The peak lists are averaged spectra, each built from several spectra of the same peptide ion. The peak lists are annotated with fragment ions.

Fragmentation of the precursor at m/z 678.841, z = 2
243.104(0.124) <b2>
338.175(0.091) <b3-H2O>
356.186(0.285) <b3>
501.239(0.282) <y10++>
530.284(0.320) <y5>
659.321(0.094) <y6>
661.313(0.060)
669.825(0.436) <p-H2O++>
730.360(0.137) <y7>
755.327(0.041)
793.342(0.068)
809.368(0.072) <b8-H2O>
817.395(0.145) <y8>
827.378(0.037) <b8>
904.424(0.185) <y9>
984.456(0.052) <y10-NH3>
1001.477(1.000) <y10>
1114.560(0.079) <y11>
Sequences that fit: {"QNLPSSAEPGQTK": "secure"}
Mods: none | Bond coverage: 7 of 12 | Order not fixed by the main ion series: Q1-N2, P9-K13

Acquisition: Sample species: Zea mays. Spectra were acquired by CID fragmentation.